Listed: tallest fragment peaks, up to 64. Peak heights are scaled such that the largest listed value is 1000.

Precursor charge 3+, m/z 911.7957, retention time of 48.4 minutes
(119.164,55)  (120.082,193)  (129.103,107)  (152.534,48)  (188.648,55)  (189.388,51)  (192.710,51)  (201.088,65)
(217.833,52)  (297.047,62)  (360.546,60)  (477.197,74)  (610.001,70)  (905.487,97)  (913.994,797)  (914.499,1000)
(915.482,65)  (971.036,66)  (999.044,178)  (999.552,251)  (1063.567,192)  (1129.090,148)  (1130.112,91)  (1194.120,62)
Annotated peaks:
- y(16)^2, 913.994
- y(18)^2, 999.044
- y(19)^2, 1063.567
- y(20)^2, 1129.090
- b(2), 201.088
- b(4), 477.197
- y(16)-NH3^2, 905.487
- imm. F, 120.082
- y(16)^2 13C, 914.499
- y(18)^2 13C, 999.552
Peptide: EAFEMEGLPPAIEQVVVTRFEGER (possible)

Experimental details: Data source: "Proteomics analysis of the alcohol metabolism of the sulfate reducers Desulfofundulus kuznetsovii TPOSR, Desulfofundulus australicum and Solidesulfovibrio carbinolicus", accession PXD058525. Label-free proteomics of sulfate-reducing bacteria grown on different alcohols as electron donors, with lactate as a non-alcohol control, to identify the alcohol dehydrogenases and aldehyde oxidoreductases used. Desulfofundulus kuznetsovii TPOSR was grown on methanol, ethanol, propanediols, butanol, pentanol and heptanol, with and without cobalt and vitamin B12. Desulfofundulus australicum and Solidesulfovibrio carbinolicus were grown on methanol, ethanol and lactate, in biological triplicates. Sample conditions: material: cells; genotype: wild type; treatment: electron donor: methanol; dose: 20 mM; medium: sulfate basal medium with cobalt and vitamin B12; time: mid-exponential phase. Proteins were proteolysed with trypsin. Which instrument and fragmentation? Orbitrap Exploris 480 and HCD.